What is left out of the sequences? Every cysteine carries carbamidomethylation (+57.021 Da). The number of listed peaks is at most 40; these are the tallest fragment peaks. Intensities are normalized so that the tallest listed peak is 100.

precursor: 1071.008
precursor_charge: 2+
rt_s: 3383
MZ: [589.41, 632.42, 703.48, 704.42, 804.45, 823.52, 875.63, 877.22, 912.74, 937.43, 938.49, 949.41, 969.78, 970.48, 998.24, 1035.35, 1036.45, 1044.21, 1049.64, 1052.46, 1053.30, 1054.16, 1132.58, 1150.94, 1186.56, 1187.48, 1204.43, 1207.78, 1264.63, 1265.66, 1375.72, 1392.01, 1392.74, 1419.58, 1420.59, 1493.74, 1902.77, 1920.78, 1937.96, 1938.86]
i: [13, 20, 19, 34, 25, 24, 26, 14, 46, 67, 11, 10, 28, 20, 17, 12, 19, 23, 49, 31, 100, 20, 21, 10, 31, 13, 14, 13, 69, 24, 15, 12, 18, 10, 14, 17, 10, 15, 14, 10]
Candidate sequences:
  ENSESTTQGGNVNLDNTAVGK[Label:13C(6)] 90%
Formula: C78[13C]6H139N27O38; Monoisotopic mass: 2139.9976 Da; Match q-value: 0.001; Protein: 26S proteasome regulatory subunit 6A (RPT5, P33297); Position in protein: 95-115; Species: Saccharomyces cerevisiae; Precursor neutral mass: 2140.001 Da; Residues whose order the peaks leave open: E1-N2, S3-T6, G10-N11, L14-K21
Peak identities: [(823.52, "y(8)"), (877.22, "b(8)"), (937.43, "y(9)"), (938.49, "y(9) isotope"), (949.41, "y(19)^2"), (1036.45, "y(10)"), (1132.58, "y(11)-H2O"), (1186.56, "b(12)-H2O"), (1204.43, "b(12)"), (1207.78, "y(12)"), (1264.63, "y(13)"), (1265.66, "y(13) isotope"), (1375.72, "y(14)-NH3"), (1392.74, "y(14)"), (1493.74, "y(15)")]

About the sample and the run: This sample is of Saccharomyces cerevisiae origin. Recorded for this sample: run type: fraction series; material: daughter cells; time: one synchronized cell cycle from virgin G1 cells; fraction: 2. Enzyme: trypsin. Instrument for these spectra: LTQ Orbitrap. Expect fragment mass errors of up to 0.5 m/z.